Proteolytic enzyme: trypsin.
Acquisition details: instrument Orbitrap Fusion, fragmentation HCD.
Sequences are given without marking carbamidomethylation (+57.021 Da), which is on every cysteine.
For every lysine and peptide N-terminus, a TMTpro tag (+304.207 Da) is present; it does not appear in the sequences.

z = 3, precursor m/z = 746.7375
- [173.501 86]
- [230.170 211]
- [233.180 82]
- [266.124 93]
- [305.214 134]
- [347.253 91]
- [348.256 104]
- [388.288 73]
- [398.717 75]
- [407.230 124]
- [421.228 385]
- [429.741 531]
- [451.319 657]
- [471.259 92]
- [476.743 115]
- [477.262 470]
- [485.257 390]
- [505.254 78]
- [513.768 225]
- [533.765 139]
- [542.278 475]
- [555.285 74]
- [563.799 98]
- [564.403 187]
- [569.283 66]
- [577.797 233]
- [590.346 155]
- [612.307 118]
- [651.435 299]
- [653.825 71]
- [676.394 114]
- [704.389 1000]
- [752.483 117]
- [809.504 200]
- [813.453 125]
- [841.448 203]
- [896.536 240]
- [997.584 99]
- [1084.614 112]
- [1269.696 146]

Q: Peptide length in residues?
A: Its length is 17 residues.

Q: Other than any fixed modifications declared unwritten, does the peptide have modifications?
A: No, none to report.

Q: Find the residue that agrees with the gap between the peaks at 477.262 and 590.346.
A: Gap 113.084: leucine or isoleucine (L/I), residue mass 113.084.

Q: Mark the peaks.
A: 704.389 is b4, 451.319 is y1, 542.278 is b8++, 477.262 is b2, 485.257 is b6++, 421.228 is b5++, 651.435 is y3, 896.536 is y6, 577.797 is b9++, 513.768 is b7++, 841.448 is b5, 809.504 is y5, 564.403 is y2, 590.346 is b3, 1269.696 is y11, 533.765 is b8-NH3++, 305.214 is whole tag, 813.453 is a5, 612.307 is b10-H2O++, 752.483 is y4, 476.743 is b6-NH3++, 676.394 is a4, 1084.614 is y8, 997.584 is y7, 266.124 is internal-HQ, 505.254 is b7-NH3++, 569.283 is b9-NH3++

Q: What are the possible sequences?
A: GDLNHQGGASTSGTSLK [near certain, 99%]